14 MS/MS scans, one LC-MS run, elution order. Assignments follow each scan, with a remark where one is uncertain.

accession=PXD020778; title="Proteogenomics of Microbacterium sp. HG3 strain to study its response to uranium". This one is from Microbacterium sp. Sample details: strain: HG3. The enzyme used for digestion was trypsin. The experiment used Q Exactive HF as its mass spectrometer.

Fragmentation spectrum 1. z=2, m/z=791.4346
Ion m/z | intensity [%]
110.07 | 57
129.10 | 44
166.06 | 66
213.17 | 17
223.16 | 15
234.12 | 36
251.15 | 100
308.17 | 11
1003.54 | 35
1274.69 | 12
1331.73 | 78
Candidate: IHGSALGADELAATKK (60%); alternatively other (40%)
What each peak is: y10 at 1003.54 | y13 at 1274.69 | y14 at 1331.73 | b2 at 251.15 | b3 at 308.17 | y1-H2O at 129.10 | a2 at 223.16 | imm. H at 110.07

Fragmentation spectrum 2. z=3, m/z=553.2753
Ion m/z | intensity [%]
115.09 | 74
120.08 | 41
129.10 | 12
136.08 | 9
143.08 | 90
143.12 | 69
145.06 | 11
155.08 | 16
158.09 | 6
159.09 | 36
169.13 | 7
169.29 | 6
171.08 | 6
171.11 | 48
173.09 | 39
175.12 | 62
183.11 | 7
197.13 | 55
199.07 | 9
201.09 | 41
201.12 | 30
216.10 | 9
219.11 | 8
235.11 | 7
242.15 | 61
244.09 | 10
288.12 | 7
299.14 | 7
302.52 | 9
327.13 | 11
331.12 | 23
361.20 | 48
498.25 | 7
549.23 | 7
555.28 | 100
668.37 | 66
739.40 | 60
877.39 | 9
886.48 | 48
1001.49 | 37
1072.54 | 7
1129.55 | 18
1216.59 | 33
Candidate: AAVAESGADFAIGHWR (99%)
Intensity explained: 84%; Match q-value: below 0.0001; Residues the ladder does not order: A4-E5
What each peak is: y1 at 175.12 | y2 at 361.20 | y3 at 498.25 | y4 at 555.28 | y5 at 668.37 | y6 at 739.40 | y7 at 886.48 | y8 at 1001.49 | y9 at 1072.54 | y10 at 1129.55 | y11 at 1216.59 | b2 at 143.08 | b3 at 242.15 | y1-NH3 at 158.09 | a2 at 115.09 | int AV-CO at 143.12 | int SG at 145.06 | int AV at 171.11 | int AE-CO at 173.09 | int AE at 201.09 | int SGA at 216.10 | int FA at 219.11 | int GAD at 244.09 | int AES at 288.12 | int SGAD at 331.12 | imm. F at 120.08 | imm. W at 159.09

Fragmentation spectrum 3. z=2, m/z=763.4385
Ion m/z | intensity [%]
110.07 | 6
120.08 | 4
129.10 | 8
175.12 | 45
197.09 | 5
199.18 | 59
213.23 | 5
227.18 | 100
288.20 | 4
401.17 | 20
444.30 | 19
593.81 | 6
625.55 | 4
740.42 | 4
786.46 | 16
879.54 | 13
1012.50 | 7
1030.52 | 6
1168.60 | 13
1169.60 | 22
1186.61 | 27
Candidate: ILLPSTDLNDIRR (90%)
Intensity explained: 84%; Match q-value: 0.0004; Residues the ladder does not order: P4-D7, L8-D10, I11-R12
What each peak is: y1 at 175.12 | y3 at 444.30 | y6 at 786.46 | y10 at 1186.61 | y10 2+ at 593.81 | b2 at 227.18 | b7 at 740.42 | y10-H2O at 1168.60 | y10-NH3 at 1169.60 | a2 at 199.18 | int PSTD at 401.17

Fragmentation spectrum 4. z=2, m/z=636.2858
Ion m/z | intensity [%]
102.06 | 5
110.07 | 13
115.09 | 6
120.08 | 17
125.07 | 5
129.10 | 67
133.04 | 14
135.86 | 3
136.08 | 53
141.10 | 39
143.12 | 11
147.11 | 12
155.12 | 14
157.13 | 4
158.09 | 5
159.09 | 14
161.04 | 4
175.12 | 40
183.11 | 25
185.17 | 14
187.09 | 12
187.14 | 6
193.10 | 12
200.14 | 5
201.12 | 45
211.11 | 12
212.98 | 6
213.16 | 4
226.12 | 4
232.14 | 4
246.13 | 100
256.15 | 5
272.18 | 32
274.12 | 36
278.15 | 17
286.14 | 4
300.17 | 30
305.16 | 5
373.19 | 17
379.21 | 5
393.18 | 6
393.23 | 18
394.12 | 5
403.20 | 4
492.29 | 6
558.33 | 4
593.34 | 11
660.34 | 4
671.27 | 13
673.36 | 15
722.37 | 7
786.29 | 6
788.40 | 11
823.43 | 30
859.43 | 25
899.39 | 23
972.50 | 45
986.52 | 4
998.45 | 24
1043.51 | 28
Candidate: C[Carbamidomethyl]LVLDYDDMK (99%)
Intensity explained: 39%; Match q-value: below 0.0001; Residues the ladder does not order: C1-L2, Y6-D7
What each peak is: y1 at 147.11 | y2 at 278.15 | y3 at 393.18 | y5 at 671.27 | y6 at 786.29 | y7 at 899.39 | y8 at 998.45 | b2 at 274.12 | b3 at 373.19 | y1-H2O at 129.10 | a1 at 133.04 | a2 at 246.13 | int DYD at 394.12 | imm. Y at 136.08
Likely co-fragmented peptide: EVGYTETIFGR, 2+, precursor 636.32. Ions: y1 at 175.12 | y2 at 232.14 | b3 at 286.14 | y3 at 379.21 | y4 at 492.29 | y5 at 593.34 | y7 at 823.43

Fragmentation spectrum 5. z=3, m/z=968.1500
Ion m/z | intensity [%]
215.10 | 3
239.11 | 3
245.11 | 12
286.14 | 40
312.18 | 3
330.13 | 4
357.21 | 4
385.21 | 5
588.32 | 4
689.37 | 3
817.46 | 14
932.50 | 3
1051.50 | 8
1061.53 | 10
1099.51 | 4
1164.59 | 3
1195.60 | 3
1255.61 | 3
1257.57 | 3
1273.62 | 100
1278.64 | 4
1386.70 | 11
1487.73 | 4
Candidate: GIDVDDVTHVINHTIPDEDKTYLHR (99%)
Intensity explained: 92%; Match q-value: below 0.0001; Residues the ladder does not order: G1-D3, D5-V10, P16-D17, Y22-L23, H24-R25
What each peak is: y2 at 312.18 | y4 at 588.32 | y5 at 689.37 | y6 at 817.46 | y7 at 932.50 | y8 at 1061.53 | y10 at 1273.62 | y11 at 1386.70 | y12 at 1487.73 | b3 at 286.14 | b4 at 385.21 | b10 at 1051.50 | b11 at 1164.59 | b12 at 1278.64 | y10-H2O at 1255.61 | a4 at 357.21 | int DV at 215.10 | int TH at 239.11 | int DVD at 330.13

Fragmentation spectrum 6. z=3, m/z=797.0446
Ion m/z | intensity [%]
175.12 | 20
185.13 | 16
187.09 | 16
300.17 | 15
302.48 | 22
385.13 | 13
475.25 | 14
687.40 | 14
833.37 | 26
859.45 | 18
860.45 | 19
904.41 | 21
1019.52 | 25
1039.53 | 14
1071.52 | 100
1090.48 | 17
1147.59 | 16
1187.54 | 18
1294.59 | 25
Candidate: SM[Oxidation]REEALAEGIDPDGDIVWNR (90%)
Intensity explained: 69%; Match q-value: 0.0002; Residues the ladder does not order: S1-L7, E9-G10, I11-D12, P13-D14, G15-D16, I17-V18, W19-N20
What each peak is: y1 at 175.12 | y3 at 475.25 | y5 at 687.40 | y7 at 859.45 | y9 at 1071.52 | b7 at 833.37 | b8 at 904.41 | b10 at 1090.48 | b3-H2O 2+ at 187.09 | int AL at 185.13 | int DPDG at 385.13 | y7 M+1 at 860.45

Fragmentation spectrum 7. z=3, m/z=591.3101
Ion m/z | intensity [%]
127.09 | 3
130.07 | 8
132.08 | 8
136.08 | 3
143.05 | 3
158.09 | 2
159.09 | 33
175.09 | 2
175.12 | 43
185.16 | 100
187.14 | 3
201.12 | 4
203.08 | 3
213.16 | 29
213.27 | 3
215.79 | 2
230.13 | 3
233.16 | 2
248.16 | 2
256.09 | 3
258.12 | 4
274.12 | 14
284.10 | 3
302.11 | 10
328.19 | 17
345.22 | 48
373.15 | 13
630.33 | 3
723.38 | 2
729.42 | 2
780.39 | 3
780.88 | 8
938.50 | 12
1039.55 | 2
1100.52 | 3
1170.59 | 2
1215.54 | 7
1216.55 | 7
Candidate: VLDWAMTPERLDAVR (90%)
Intensity explained: 81%; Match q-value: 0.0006; Residues the ladder does not order: V1-L2, W4-D12, A13-V14
What each peak is: y1 at 175.12 | y3 at 345.22 | y13 2+ at 780.39 | b2 at 213.16 | b3 at 328.19 | y1-NH3 at 158.09 | y8-NH3 at 938.50 | y9-NH3 at 1039.55 | y10-NH3 at 1170.59 | a2 at 185.16 | int AM-CO at 175.09 | int AM at 203.08 | int WA-CO at 230.13 | int WA at 258.12 | int DW-CO at 274.12 | int DW at 302.11 | int DWA at 373.15 | imm. W at 159.09

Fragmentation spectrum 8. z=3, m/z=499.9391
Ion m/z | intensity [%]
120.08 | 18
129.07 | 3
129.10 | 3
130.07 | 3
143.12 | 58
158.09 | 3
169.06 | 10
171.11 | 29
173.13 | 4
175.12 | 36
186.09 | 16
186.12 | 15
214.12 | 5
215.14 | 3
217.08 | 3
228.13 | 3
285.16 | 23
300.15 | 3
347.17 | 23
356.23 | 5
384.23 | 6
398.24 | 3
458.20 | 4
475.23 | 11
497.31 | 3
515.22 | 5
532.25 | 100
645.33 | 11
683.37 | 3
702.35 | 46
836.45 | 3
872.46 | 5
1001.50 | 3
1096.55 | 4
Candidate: VANVLEGLGIGQGDR (99%)
Intensity explained: 89%; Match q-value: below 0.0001; Residues the ladder does not order: V1-A2, G13-D14
What each peak is: y1 at 175.12 | y3 at 347.17 | y4 at 475.23 | y5 at 532.25 | y6 at 645.33 | y7 at 702.35 | y9 at 872.46 | y10 at 1001.50 | b2 at 171.11 | b3 at 285.16 | b4 at 384.23 | b5 at 497.31 | b7 at 683.37 | y1-NH3 at 158.09 | y4-NH3 at 458.20 | y5-NH3 at 515.22 | b9-NH3 at 836.45 | a2 at 143.12 | a4 at 356.23 | int AN at 186.09 | int NV-CO at 186.12 | int NV at 214.12 | int GLG at 228.13 | int LEG at 300.15 | int ANVL at 398.24

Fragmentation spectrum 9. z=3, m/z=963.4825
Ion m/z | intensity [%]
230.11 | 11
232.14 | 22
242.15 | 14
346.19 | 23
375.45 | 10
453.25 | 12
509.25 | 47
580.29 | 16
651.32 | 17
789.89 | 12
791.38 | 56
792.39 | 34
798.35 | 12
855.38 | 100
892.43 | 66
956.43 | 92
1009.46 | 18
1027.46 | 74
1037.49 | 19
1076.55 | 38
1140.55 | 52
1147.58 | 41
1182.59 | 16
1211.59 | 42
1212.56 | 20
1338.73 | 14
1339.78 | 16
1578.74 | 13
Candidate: GGGSLVTSVATHDPEVAVALATGM[Oxidation]AAYNGR (90%)
Intensity explained: 86%; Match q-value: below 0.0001; Residues the ladder does not order: G1-D13, P14-A17, G29-R30
What each peak is: y2 at 232.14 | y3 at 346.19 | y4 at 509.25 | y5 at 580.29 | y6 at 651.32 | y7 at 798.35 | y8 at 855.38 | y9 at 956.43 | y10 at 1027.46 | y11 at 1140.55 | y12 at 1211.59 | b13 at 1182.59 | b17 2+ at 789.89 | y8-CH4SO at 791.38 | y9-CH4SO at 892.43 | y10-H2O at 1009.46 | y11-CH4SO at 1076.55 | y12-CH4SO at 1147.58 | b6-H2O at 453.25 | int ATG at 230.11 | int AVA at 242.15

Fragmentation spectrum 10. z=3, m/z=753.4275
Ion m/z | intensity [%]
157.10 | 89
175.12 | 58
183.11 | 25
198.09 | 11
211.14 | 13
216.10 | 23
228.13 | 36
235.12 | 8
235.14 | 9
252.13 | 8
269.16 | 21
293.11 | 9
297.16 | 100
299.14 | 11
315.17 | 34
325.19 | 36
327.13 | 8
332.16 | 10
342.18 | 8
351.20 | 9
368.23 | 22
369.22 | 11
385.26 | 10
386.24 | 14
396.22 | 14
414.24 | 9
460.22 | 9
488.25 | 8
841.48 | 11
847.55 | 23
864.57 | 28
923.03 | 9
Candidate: VGASVYYEAAAAGAIPIIRPLR (90%)
Intensity explained: 76%; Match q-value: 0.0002; Residues the ladder does not order: V1-G2, Y7-I15, P16-R19, P20-L21
What each peak is: y1 at 175.12 | y3 at 385.26 | y7 at 864.57 | y16 2+ at 841.48 | y17 2+ at 923.03 | b2 at 157.10 | b3 at 228.13 | b4 at 315.17 | b5 at 414.24 | y3-NH3 at 368.23 | y7-NH3 at 847.55 | b4-H2O at 297.16 | b5-H2O at 396.22 | a5 at 386.24 | int GAS-H2O at 198.09 | int IP at 211.14 | int GAS at 216.10 | int YE at 293.11 | int YY-CO at 299.14 | int YY at 327.13

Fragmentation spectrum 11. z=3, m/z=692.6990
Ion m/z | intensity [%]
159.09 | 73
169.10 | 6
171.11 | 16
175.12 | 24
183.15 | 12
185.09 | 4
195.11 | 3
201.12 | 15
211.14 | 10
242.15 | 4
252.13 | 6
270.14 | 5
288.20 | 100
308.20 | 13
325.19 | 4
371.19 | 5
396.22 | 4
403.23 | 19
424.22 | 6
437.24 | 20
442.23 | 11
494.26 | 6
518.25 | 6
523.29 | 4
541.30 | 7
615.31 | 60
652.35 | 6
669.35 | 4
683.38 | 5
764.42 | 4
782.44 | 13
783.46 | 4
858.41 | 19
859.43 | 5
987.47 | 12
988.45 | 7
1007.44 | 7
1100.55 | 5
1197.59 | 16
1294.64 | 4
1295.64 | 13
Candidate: LGAPATTAVPPLEGWPDDLR (99%)
Intensity explained: 83%; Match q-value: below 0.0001; Residues the ladder does not order: L1-G2, P4-A8, G14-W15
What each peak is: y1 at 175.12 | y2 at 288.20 | y3 at 403.23 | y4 at 518.25 | y5 at 615.31 | y7 at 858.41 | y8 at 987.47 | y9 at 1100.55 | y10 at 1197.59 | y11 at 1294.64 | b2 at 171.11 | b3 at 242.15 | b8 at 683.38 | b9 at 782.44 | b9-H2O at 764.42 | int AP at 169.10 | int PL-CO at 183.15 | int PP at 195.11 | int PL at 211.14 | int PAT-H2O at 252.13 | int PAT at 270.14 | int PPL at 308.20 | int PATT at 371.19 | int PPLE at 437.24 | int PPLEG at 494.26 | int PATTAV at 541.30 | imm. W at 159.09

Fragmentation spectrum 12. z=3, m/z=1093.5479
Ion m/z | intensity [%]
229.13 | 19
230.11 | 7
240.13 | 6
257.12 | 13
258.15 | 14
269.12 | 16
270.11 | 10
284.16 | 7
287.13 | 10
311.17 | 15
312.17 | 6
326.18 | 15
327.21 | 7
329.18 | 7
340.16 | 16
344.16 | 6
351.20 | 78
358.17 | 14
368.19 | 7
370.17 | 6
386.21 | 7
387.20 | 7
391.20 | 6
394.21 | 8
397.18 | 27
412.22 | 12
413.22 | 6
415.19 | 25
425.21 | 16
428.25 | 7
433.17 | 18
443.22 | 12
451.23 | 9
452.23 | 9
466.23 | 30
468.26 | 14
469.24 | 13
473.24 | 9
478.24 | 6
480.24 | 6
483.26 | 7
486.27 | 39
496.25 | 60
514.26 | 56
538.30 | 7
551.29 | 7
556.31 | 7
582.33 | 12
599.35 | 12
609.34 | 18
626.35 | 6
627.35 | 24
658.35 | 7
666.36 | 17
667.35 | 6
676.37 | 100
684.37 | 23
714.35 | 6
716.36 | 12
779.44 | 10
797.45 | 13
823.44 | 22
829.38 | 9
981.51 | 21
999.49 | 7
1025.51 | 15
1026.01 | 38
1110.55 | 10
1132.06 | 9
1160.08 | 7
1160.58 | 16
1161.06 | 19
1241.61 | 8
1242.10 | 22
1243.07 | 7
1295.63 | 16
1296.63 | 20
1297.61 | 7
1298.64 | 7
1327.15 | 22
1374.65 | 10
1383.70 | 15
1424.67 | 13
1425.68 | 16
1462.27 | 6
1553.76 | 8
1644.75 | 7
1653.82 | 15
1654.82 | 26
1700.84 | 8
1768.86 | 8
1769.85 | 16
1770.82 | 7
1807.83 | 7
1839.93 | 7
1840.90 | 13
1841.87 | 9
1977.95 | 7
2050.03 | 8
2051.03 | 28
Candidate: AGGATGVIGIYGPDPLADTKEGQEGTFPLDFGK (99%)
Intensity explained: 64%; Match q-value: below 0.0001; Residues the ladder does not order: A1-A4, Y11-D14, P15-A17, T19-K20, G22-Q23, G25-T26, P28-L29, F31-K33
What each peak is: y3 at 351.20 | y4 at 466.23 | y6 at 676.37 | y7 at 823.44 | y7 2+ at 412.22 | y9 at 981.51 | y10 at 1110.55 | y12 at 1295.63 | y13 at 1424.67 | y15 at 1653.82 | y16 at 1768.86 | y19 at 2050.03 | y19 2+ at 1025.51 | y23 2+ at 1241.61 | b4 at 257.12 | b5 at 358.17 | b6 at 415.19 | b7 at 514.26 | b8 at 627.35 | b9 at 684.37 | b10 at 797.45 | y6-H2O at 658.35 | b5-H2O at 340.16 | b6-H2O at 397.18 | b7-H2O at 496.25 | b8-H2O at 609.34 | b9-H2O at 666.36 | b10-H2O at 779.44 | a4 at 229.13 | a7 at 486.27 | a8 at 599.35 | int GAT at 230.11 | int KE-H2O at 240.13 | int KE at 258.15 | int GPD at 270.11 | int GGAT at 287.13 | int ATGV at 329.18 | int GIYG at 391.20 | int YGPD at 433.17 | int KEGQ at 443.22 | int FPLD at 473.24 | int PLADTK at 626.35 | y23 2+ M+1 at 1242.10 | y12 M+1 at 1296.63 | y13 M+1 at 1425.68 | y15 M+1 at 1654.82 | y16 M+1 at 1769.85

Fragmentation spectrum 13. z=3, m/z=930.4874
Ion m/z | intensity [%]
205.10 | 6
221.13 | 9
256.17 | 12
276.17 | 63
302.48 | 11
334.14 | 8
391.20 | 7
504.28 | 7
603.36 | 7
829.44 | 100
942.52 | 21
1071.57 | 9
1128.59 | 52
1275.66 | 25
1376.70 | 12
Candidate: IAAASLEQTGLTAWTFGELPEVLDTR (90%)
Intensity explained: 92%; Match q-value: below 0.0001; Residues the ladder does not order: I1-A3, A4-W14, P20-V22, T25-R26
What each peak is: y2 at 276.17 | y3 at 391.20 | y4 at 504.28 | y7 at 829.44 | y8 at 942.52 | y9 at 1071.57 | y10 at 1128.59 | y11 at 1275.66 | y12 at 1376.70 | b3 at 256.17 | int FG at 205.10 | int FGE at 334.14

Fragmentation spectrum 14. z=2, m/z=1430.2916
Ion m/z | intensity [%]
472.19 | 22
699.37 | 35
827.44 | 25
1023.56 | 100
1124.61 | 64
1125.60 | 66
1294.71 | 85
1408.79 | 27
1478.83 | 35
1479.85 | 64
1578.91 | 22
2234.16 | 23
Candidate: IVVLDSPQMDALVALGITPVGAPEIGAGR (60%); alternatively other (40%)
What each peak is: y7 at 699.37 | y9 at 827.44 | y11 at 1023.56 | y12 at 1124.61 | y14 at 1294.71 | y16 at 1478.83 | int PQMD at 472.19 | y12 M+1 at 1125.60